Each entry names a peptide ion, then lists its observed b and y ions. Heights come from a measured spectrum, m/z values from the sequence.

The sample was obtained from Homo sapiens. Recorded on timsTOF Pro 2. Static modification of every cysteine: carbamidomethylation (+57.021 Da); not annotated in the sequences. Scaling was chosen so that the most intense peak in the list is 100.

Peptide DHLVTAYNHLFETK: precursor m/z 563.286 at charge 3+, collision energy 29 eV
picco 248.160: 29 <y2>
picco 253.093: 71 <b2>
picco 366.177: 100 <b3>
picco 377.203: 21 <y3>
picco 387.711: 21 <y6^2>
picco 444.732: 35 <y7^2>
picco 465.246: 35 <b4>
picco 524.271: 45 <y4>
picco 526.251: 41 <b9^2>
picco 526.264: 43 <y8^2>
picco 561.783: 35 <y9^2>
picco 566.293: 13 <b5>
picco 582.793: 54 <b10^2>
picco 612.306: 51 <y10^2>
picco 637.330: 45 <b6>
picco 637.356: 42 <y5>
picco 656.328: 28 <b11^2>
picco 661.841: 68 <y11^2>
picco 718.383: 46 <y12^2>
picco 720.849: 40 <b12^2>
picco 771.373: 18 <b13^2>
picco 774.414: 31 <y6>
picco 786.912: 18 <y13^2>
picco 800.394: 20 <b7>
picco 888.457: 30 <y7>
picco 914.437: 22 <b8>
picco 1051.496: 9 <b9>
picco 1051.521: 24 <y8>
picco 1122.558: 16 <y9>
picco 1164.580: 1 <b10>
picco 1223.605: 17 <y10>

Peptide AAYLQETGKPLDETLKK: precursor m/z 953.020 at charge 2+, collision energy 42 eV
picco 306.145: 70 <b3>
picco 489.340: 89 <y4>
picco 618.382: 100 <y5>
picco 676.330: 11 <b6>
picco 943.546: 94 <y8>
picco 962.494: 84 <b9>
picco 1071.641: 61 <y9>
picco 1229.710: 34 <y11>
picco 1287.658: 77 <b12>
picco 1358.753: 64 <y12>

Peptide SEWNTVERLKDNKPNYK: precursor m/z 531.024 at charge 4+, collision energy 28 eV
picco 217.082: 39 <b2>
picco 310.176: 100 <y2>
picco 382.208: 97 <y6^2>
picco 403.161: 31 <b3>
picco 424.219: 34 <y3>
picco 439.722: 91 <y7^2>
picco 521.272: 81 <y4>
picco 622.325: 45 <b10^2>
picco 638.362: 47 <y10^2>
picco 649.367: 37 <y5>
picco 702.883: 48 <y11^2>
picco 752.418: 80 <y12^2>
picco 763.410: 33 <y6>
picco 800.908: 70 <b13^2>
picco 802.941: 41 <y13^2>
picco 859.963: 76 <y14^2>
picco 878.437: 57 <y7>
picco 1006.532: 37 <y8>

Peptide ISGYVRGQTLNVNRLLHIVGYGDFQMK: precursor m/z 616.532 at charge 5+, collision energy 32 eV
picco 278.153: 67 <y2>
picco 553.280: 81 <y4>
picco 725.329: 58 <y6>
picco 836.468: 95 <b15^2>
picco 888.392: 40 <y7>
picco 893.010: 81 <b16^2>
picco 945.413: 100 <y8>
picco 1044.482: 92 <y9>

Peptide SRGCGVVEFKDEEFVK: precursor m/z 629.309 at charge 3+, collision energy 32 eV
picco 246.181: 21 <y2>
picco 326.171: 12 <y5^2>
picco 393.250: 30 <y3>
picco 423.200: 40 <b8^2>
picco 518.214: 37 <b5>
picco 521.266: 58 <y8^2>
picco 522.292: 22 <y4>
picco 585.787: 61 <y9^2>
picco 617.282: 43 <b6>
picco 618.296: 64 <b11^2>
picco 635.322: 100 <y10^2>
picco 651.335: 35 <y5>
picco 682.817: 42 <b12^2>
picco 716.351: 30 <b7>
picco 747.338: 38 <b13^2>
picco 766.362: 92 <y6>
picco 820.872: 40 <b14^2>
picco 821.893: 44 <y14^2>
picco 845.393: 54 <b8>
picco 870.406: 54 <b15^2>
picco 894.457: 46 <y7>
picco 992.462: 26 <b9>
picco 1041.525: 41 <y8>
picco 1170.568: 19 <y9>
picco 1269.636: 25 <y10>

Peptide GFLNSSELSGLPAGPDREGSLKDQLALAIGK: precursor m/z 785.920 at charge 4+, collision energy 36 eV
picco 204.134: 7 <y2>
picco 205.097: 68 <b2>
picco 318.181: 63 <b3>
picco 388.255: 80 <y4>
picco 432.224: 73 <b4>
picco 501.340: 53 <y5>
picco 519.256: 63 <b5>
picco 572.377: 48 <y6>
picco 606.288: 50 <b6>
picco 657.393: 86 <y13^2>
picco 685.461: 57 <y7>
picco 735.331: 37 <b7>
picco 799.965: 49 <y15^2>
picco 848.415: 31 <b8>
picco 849.926: 100 <b17^2>
picco 906.005: 27 <y17^2>
picco 928.546: 61 <y9>
picco 934.515: 56 <y18^2>
picco 935.447: 60 <b9>
picco 986.474: 23 <b20^2>
picco 1018.560: 59 <y20^2>
picco 1056.641: 6 <y10>
picco 1075.102: 76 <y21^2>
picco 1103.613: 73 <y22^2>
picco 1147.129: 66 <y23^2>
picco 1164.577: 83 <b23^2>
picco 1203.671: 63 <y24^2>
picco 1311.708: 33 <y26^2>

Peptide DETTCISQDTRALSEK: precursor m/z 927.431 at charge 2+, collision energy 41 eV
picco 276.155: 100 <y2>
picco 363.187: 94 <y3>
picco 447.172: 73 <b4>
picco 476.271: 66 <y4>
picco 607.203: 83 <b5>
picco 804.457: 48 <y7>
picco 807.319: 80 <b7>
picco 1047.543: 68 <y9>
picco 1050.404: 68 <b9>
picco 1134.575: 31 <y10>
picco 1247.659: 55 <y11>

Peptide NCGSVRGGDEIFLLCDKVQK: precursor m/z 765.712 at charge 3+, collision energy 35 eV
picco 374.240: 68 <y3>
picco 445.742: 22 <y7^2>
picco 502.284: 74 <y8^2>
picco 502.335: 37 <y4>
picco 516.712: 100 <b10^2>
picco 518.203: 23 <b5>
picco 573.254: 12 <b11^2>
picco 575.818: 78 <y9^2>
picco 617.362: 54 <y5>
picco 632.360: 59 <y10^2>
picco 646.788: 43 <b12^2>
picco 703.330: 51 <b13^2>
picco 731.325: 59 <b7>
picco 754.395: 6 <y12^2>
picco 759.872: 71 <b14^2>
picco 777.392: 22 <y6>
picco 890.476: 63 <y7>
picco 903.374: 54 <b9>
picco 961.448: 69 <b17^2>
picco 1003.560: 48 <y8>
picco 1010.983: 81 <b18^2>
picco 1011.028: 55 <y18^2>
picco 1032.416: 42 <b10>
picco 1075.012: 60 <b19^2>
picco 1145.500: 46 <b11>
picco 1150.629: 73 <y9>
picco 1292.569: 29 <b12>
picco 1405.653: 29 <b13>
picco 1678.768: 6 <b15>

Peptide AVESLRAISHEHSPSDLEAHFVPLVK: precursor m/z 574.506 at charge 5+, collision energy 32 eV
picco 246.181: 64 <y2>
picco 359.265: 62 <y3>
picco 420.261: 55 <y7^2>
picco 420.751: 70 <b8^2>
picco 455.779: 54 <y8^2>
picco 456.318: 39 <y4>
picco 555.386: 43 <y5>
picco 576.842: 57 <y10^2>
picco 597.317: 68 <b11^2>
picco 656.373: 29 <b6>
picco 665.847: 66 <b12^2>
picco 677.872: 58 <y12^2>
picco 702.455: 47 <y6>
picco 709.363: 19 <b13^2>
picco 726.398: 66 <y13^2>
picco 727.410: 57 <b7>
picco 769.914: 44 <y14^2>
picco 801.405: 29 <b15^2>
picco 838.444: 60 <y15^2>
picco 839.514: 31 <y7>
picco 840.494: 50 <b8>
picco 858.919: 57 <b16^2>
picco 910.551: 100 <y8>
picco 927.526: 27 <b9>
picco 979.982: 46 <b18^2>
picco 1015.010: 38 <y18^2>
picco 1039.594: 18 <y9>
picco 1152.678: 26 <y10>

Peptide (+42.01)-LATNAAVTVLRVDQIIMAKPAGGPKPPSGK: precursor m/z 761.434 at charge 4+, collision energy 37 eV
picco 485.272: 44 <y5>
picco 496.780: 75 <y11^2>
picco 560.827: 50 <y12^2>
picco 596.346: 67 <y13^2>
picco 661.866: 43 <y14^2>
picco 710.420: 52 <y7>
picco 718.408: 4 <y15^2>
picco 747.917: 4 <b14^2>
picco 767.441: 28 <y8>
picco 774.950: 13 <y16^2>
picco 784.420: 62 <b8>
picco 824.462: 40 <y9>
picco 838.979: 45 <y17^2>
picco 895.500: 25 <y10>
picco 896.493: 40 <y18^2>
picco 946.027: 34 <y19^2>
picco 992.552: 100 <y11>
picco 1167.154: 26 <b23^2>
picco 1191.684: 10 <y13>

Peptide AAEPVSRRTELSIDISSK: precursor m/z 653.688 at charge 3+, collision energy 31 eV
picco 234.145: 70 <y2>
picco 272.124: 82 <b3>
picco 321.177: 14 <y3>
picco 434.261: 73 <y4>
picco 549.288: 88 <y5>
picco 605.831: 100 <b11^2>
picco 624.843: 87 <y11^2>
picco 649.347: 92 <b12^2>
picco 662.372: 80 <y6>
picco 749.404: 56 <y7>
picco 763.402: 85 <b14^2>
picco 819.944: 87 <b15^2>
picco 862.488: 75 <y8>
picco 863.460: 56 <b16^2>
picco 906.976: 40 <b17^2>
picco 908.992: 56 <y16^2>

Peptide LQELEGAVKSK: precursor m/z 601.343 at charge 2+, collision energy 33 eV
picco 234.145: 73 <y2>
picco 242.150: 63 <b2>
picco 362.240: 100 <y3>
picco 371.193: 49 <b3>
picco 461.308: 51 <y4>
picco 532.345: 35 <y5>
picco 589.367: 56 <y6>
picco 613.319: 47 <b5>
picco 718.409: 33 <y7>
picco 741.378: 49 <b7>
picco 831.493: 49 <y8>
picco 840.446: 39 <b8>
picco 960.536: 66 <y9>
picco 968.541: 72 <b9>